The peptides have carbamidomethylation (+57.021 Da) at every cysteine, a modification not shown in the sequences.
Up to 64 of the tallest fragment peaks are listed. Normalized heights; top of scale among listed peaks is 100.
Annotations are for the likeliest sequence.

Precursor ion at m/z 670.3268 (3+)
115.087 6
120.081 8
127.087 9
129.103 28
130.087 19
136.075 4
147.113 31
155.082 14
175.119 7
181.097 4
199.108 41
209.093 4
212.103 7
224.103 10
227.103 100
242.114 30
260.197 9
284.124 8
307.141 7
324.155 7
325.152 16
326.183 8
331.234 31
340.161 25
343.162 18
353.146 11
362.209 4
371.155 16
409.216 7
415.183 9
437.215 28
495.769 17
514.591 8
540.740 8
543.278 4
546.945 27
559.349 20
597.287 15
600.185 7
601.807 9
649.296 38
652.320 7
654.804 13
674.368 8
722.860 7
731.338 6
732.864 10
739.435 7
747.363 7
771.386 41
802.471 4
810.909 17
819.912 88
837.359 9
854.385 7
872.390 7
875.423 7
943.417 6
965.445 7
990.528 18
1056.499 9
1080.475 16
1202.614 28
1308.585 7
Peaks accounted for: 147.113 is y(1), 260.197 is y(2), 331.234 is y(3), 559.349 is y(5), 674.368 is y(6), 802.471 is y(7), 990.528 is y(9), 495.769 is y(9) 2+, 1202.614 is y(11), 601.807 is y(11) 2+, 722.860 is y(14) 2+, 771.386 is y(15) 2+, 819.912 is y(16) 2+, 242.114 is b(3), 371.155 is b(4), 129.103 is y(1)-H2O, 130.087 is y(1)-NH3, 810.909 is y(16)-H2O 2+, 875.423 is y(17)-H2O 2+, 224.103 is b(3)-H2O, 353.146 is b(4)-H2O, 343.162 is a(4), 127.087 is internal GP-CO, 155.082 is internal GP, 199.108 is internal PE-CO, 209.093 is internal PE-H2O, 212.103 is internal PGG, 227.103 is internal PE, 284.124 is internal GPE, 324.155 is internal PEP, 340.161 is internal PGGQ, 415.183 is internal DLDA, 437.215 is internal PPGGQ
Peptide matches:
1. SGPEPPGGQPDGMKDLDAIK: 99%
Formula: C85H137N23O31S; Matched intensity: 71%; Taxon: Homo sapiens; Observed mass: 2007.959 Da; Residues the ladder does not order: S1-P3, G7-Q9, P10-D11, G12-M13, L16-D17

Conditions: The sample was taken from Homo sapiens. Frag. method: HCD.